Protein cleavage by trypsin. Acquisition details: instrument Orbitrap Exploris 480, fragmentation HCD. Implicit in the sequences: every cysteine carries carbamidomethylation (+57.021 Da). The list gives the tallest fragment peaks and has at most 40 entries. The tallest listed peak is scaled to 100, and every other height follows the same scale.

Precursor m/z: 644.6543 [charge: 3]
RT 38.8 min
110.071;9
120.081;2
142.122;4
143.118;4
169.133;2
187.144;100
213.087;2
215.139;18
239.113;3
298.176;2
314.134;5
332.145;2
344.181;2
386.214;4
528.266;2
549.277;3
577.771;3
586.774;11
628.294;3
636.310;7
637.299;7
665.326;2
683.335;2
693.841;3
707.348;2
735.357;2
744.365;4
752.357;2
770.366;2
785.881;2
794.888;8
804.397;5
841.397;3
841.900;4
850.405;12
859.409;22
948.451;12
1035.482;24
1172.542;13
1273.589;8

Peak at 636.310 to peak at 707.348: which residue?
gap=71.038; residue=alanine (A); residue mass=71.037

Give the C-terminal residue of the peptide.
R, arginine.

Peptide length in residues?
Peptide length = 19 residues.

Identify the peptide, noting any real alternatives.
1) TIETTLTHSSGPASYGGPR: 0.99

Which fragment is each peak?
a2: 187.144
y11: 1035.482
y17++: 859.409
b2: 215.139
y12: 1172.542
y10: 948.451
y17-H2O++: 850.405
y12++: 586.774
Imm-H: 110.071
y16++: 794.888
y13: 1273.589
y6: 636.310
y13++: 637.299
y8: 804.397
internal ETT-H2O: 314.134
y4: 386.214
y15++: 744.365
y12-H2O++: 577.771
internal TH: 239.113
y5: 549.277
y13-H2O++: 628.294
y14++: 693.841
y7: 707.348
b5-H2O: 528.266
y16-H2O++: 785.881
internal ETT: 332.145
y15-H2O++: 735.357
b14-H2O++: 683.335
b3: 344.181

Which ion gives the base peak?
What appears at m/z 187.144 is a2, namely the first 2 residues (TI), charge 1+, minus CO.